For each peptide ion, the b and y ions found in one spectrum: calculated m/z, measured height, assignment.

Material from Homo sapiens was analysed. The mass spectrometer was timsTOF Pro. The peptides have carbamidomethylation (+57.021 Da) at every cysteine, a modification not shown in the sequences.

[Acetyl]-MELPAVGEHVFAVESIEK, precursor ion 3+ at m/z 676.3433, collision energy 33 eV
416.185 59 b3
476.271 86 y4
513.238 100 b4
579.811 72 y10++
722.378 70 y13++
775.420 78 y7
806.422 75 y15++
862.965 69 y16++
922.488 78 y8
1021.556 71 y9

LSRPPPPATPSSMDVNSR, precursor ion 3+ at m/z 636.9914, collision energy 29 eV
262.151 26 y2
276.169 23 b5++
324.695 88 b6++
357.224 34 b3
361.169 44 y6++
373.221 34 b7++
376.194 23 y3
408.740 77 b8++
454.277 50 b4
459.264 36 b9++
475.262 32 y4
496.727 100 y9++
547.251 20 y10++
551.330 30 b5
590.289 41 y5
631.296 19 y12++
660.342 21 b13++
721.330 26 y6
808.362 34 y7
816.473 23 b8
895.394 17 y8
898.441 32 y17++
917.520 47 b9
992.447 32 y9
1093.494 32 y10

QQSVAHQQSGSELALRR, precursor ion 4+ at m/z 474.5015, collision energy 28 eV
331.220 19 y2
422.754 22 y7++
444.304 27 y3
451.264 26 y8++
494.780 19 y9++
558.810 100 y10++
622.839 22 y11++
628.425 29 y5
634.287 8 b12++
691.368 35 y12++
726.887 31 y13++
844.500 2 y7

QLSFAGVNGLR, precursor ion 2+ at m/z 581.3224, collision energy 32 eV
242.150 43 b2
329.182 36 b3
345.224 23 y3
459.267 21 y4
476.250 17 b4
547.287 34 b5
558.336 33 y5
615.357 100 y6
686.394 88 y7
817.420 12 b8
833.463 11 y8
920.495 43 y9
1033.579 8 y10